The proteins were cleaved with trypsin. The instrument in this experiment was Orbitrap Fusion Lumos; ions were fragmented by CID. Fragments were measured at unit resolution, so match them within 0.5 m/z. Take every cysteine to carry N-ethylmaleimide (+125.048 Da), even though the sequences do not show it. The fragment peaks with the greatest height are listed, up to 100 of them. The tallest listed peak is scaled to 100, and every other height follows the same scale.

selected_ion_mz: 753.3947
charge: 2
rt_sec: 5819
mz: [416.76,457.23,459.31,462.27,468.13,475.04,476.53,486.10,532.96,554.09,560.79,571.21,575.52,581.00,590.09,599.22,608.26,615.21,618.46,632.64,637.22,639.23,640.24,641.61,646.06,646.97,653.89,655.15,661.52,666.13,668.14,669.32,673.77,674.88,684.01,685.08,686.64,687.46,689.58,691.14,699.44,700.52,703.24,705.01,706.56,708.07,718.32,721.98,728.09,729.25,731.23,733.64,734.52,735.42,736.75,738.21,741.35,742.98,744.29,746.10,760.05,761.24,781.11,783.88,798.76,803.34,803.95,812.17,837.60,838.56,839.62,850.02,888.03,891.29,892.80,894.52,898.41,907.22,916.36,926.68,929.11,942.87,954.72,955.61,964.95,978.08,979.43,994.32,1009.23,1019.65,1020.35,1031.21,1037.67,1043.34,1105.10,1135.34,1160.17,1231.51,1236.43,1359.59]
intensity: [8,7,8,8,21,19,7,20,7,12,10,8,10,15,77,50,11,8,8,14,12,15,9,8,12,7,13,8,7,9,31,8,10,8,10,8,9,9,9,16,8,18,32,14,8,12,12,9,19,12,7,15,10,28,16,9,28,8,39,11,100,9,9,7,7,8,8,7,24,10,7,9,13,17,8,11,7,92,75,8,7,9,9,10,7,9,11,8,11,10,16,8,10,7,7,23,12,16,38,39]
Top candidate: GIVTDIFGLDEAQK
Confidence in the match: very high
Mods: none; Elemental formula: C67H108N16O23; Monoisotopic mass: 1504.7773 Da; Cleavages seen: 11 of 13; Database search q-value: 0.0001; Order not fixed by the main ion series: G1-I2, E11-A12
Annotation:
m/z 760.05: y7
m/z 907.22: y8
m/z 590.09: y5
m/z 916.36: b9
m/z 599.22: b6
m/z 1359.59: b13
m/z 744.29: precursor-H2O(2+)
m/z 1236.43: y11
m/z 703.24: y6
m/z 668.14: y12(2+)
m/z 1135.34: y10
m/z 468.13: b5-H2O
m/z 486.10: b5
m/z 475.04: y4
m/z 1231.51: b12
m/z 1020.35: y9
m/z 761.24: y7 M+1
m/z 571.21: a6
m/z 803.34: b8
m/z 898.41: b9-H2O